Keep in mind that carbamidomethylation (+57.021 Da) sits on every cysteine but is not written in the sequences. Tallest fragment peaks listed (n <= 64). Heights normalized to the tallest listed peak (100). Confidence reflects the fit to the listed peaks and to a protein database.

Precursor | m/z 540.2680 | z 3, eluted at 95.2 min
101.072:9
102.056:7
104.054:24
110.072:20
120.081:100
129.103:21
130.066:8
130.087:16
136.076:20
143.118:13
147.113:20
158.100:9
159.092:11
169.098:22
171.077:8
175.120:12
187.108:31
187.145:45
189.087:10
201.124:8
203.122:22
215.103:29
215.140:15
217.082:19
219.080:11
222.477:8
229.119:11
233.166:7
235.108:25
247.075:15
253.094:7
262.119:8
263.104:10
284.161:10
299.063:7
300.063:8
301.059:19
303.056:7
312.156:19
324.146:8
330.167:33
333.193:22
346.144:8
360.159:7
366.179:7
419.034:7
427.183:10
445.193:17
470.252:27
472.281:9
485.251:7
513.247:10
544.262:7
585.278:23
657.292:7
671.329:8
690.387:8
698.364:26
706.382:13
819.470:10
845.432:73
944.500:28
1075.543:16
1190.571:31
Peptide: VDTLDMVFLDHWK
P(correct): 99%
Could also be: nothing close
Mods: none
Theoretical neutral mass: 1617.7861 Da
Share of listed intensity explained: 71%
Cleavages seen: 10 of 12
Source protein: Catechol O-methyltransferase (COMT, P21964)
Protein positions: 182-194
Organism: Homo sapiens
Order not shown by the fragments: V1-D2, T3-L4
Labelled peaks: imm M at 104.054, imm H at 110.072, imm F at 120.081, y1-H2O at 129.103, y1-NH3 at 130.087, y1 at 147.113, imm W at 159.092, a2 at 187.108, internal TL-CO at 187.145, internal DT-CO at 189.087, internal LD-CO at 201.124, b2 at 215.103, internal TL at 215.140, internal DT at 217.082, internal DM-CO at 219.080, internal LD at 229.119, internal DM at 247.075, internal DH at 253.094, internal DTL-H2O at 312.156, internal HW at 324.146, internal DTL at 330.167, y2 at 333.193, internal DMV at 346.144, internal LDM at 360.159, internal LDH at 366.179, internal DTLD at 445.193, y3 at 470.252, internal FLDH at 513.247, b5 at 544.262, y4 at 585.278, b6-H2O at 657.292, y5 at 698.364, y6 at 845.432, y7 at 944.500, y8 at 1075.543, y9 at 1190.571

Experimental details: Biological source: Homo sapiens. Experimental condition: material: bladder tissue; method: LC-MS/MS, Q Exactive HF. Fragmentation | HCD.